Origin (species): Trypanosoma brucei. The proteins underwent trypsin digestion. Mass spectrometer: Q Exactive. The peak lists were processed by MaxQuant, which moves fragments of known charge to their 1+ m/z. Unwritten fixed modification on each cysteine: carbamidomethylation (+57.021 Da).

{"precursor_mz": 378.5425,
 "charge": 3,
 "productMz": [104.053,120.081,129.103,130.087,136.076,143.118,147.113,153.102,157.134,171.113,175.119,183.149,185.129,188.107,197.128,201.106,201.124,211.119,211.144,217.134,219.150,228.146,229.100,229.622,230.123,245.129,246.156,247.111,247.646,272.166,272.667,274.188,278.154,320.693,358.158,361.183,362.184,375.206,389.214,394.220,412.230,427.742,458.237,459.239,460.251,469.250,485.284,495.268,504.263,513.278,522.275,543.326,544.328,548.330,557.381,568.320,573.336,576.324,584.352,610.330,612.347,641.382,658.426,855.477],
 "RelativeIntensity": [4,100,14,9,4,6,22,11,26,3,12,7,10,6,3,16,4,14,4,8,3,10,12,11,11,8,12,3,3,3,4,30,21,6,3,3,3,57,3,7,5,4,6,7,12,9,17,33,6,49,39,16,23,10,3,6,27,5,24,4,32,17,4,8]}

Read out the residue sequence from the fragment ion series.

The precursor's neutral mass is 1132.606 Da, given m/z 378.5425 and charge 3+.

Take water plus a proton (19.018) as the start and read the y series from the C-terminus:
y1 147.113: +128.095 = K
y2 278.154: +131.041 = M
y3 375.206: +97.052 = P
y4 522.275: +147.069 = F
Step from the last y ion to MH+: 611.34 = an unread stretch

b series from the N-terminal end, starting value H+ (1.007):
b2 228.146: +227.139 = perhaps A + R, or L/I + N, or Q + V (order unknown)
b4 412.230: +184.084 = perhaps P + S (order unknown)
b5 513.278: +101.048 = T
b6 612.347: +99.069 = V

Together the steps give {227.139}{184.084}TVFPMK, with each open stretch written as its mass.

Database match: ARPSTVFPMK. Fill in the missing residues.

The gap of 227.139 is AR, calculated 227.138.
The gap of 184.084 is PS, calculated 184.085.
The peptide's calculated mass is 1132.606 Da.

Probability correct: 0.99
Ions assigned:
120.081 F immonium
375.206 y3
513.278 b5
522.275 y4
495.268 b5-H2O
612.347 b6
584.352 a6
147.113 y1
278.154 y2
485.284 a5
201.106 PM-CO internal
211.119 b2-NH3
129.103 y1-H2O
229.100 PM internal
228.146 b2
130.087 y1-NH3
217.134 FP-CO internal
245.129 FP internal
394.220 b4-H2O
504.263 y4-H2O
188.107 y3++
412.230 b4
104.053 M immonium
201.124 TV internal